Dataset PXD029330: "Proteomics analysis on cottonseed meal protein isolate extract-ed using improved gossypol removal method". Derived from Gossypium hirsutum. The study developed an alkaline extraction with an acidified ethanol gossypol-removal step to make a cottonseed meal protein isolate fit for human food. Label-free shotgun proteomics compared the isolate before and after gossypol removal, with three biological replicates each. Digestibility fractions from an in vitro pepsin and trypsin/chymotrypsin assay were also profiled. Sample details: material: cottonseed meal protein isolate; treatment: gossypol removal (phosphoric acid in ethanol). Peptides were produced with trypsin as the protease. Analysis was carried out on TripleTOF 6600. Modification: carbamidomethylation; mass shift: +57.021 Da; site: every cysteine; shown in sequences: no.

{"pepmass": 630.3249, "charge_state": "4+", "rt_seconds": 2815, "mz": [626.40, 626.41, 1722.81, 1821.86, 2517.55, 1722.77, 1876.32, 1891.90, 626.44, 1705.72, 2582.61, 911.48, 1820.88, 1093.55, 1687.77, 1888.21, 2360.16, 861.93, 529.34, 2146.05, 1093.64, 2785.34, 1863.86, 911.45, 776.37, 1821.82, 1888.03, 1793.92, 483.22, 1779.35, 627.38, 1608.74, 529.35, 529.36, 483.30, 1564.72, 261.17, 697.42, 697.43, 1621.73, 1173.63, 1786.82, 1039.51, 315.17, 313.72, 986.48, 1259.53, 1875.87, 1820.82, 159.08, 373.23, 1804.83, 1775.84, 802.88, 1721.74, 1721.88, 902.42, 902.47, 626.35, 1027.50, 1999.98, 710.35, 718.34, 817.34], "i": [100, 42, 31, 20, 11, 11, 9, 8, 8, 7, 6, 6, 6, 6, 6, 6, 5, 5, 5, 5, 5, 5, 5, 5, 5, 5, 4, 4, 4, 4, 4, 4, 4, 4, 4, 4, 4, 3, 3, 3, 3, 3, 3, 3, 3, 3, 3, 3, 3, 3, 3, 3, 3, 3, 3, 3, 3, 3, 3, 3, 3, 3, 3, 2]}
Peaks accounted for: 626.40 y6, 1722.81 b15, 1821.86 b16, 2146.05 b20, 911.45 b16^2, 1608.74 b14, 529.35 y5, 697.43 y7, 986.48 b9, 1875.87 b17-NH3, 1804.83 b16-NH3, 902.42 b16-H2O^2
Proposed peptide: GTITFVTHEN[+0.9840]KESYNVAPGVVVR (0.45) / GTITFVTHENKESYN[+0.9840]VAPGVVVR (0.20) / another sequence or form (0.35)
The fragments leave the site open.